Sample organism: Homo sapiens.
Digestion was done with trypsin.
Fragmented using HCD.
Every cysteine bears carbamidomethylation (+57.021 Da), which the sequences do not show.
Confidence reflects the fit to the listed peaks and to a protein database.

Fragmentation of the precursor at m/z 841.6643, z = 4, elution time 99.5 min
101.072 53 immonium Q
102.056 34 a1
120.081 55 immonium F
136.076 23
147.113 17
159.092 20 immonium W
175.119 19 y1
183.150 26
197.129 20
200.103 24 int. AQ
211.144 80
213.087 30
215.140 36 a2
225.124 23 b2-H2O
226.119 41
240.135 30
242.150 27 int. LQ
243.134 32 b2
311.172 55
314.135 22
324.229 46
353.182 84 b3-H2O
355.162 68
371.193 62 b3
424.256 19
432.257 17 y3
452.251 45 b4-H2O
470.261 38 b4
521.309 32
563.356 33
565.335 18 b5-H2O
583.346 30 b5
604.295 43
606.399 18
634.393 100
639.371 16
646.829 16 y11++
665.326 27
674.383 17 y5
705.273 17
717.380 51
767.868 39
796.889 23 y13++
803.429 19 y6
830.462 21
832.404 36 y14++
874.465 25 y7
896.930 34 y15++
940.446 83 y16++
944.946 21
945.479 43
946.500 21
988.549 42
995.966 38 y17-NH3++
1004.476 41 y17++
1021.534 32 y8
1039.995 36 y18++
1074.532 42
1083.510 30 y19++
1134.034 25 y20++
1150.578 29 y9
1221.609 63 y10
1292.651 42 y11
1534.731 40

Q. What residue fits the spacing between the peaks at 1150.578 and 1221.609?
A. The spacing comes out at 71.031. That corresponds to alanine (A), residue mass 71.037.

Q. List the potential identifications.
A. ELQVLQGSLETSAQSEANWAAEFAELEKER - firm
Apparently also in the isolation window: PLIPAAAPQEPDTFEDIINDVEK/3 at m/z 841.43, with y1 147.113, b2 211.144, b3 324.229, b6 563.356, y5 604.295, b7 634.393, y6 717.380, y7 830.462, b10 988.549, y9 1074.532, y13 1534.731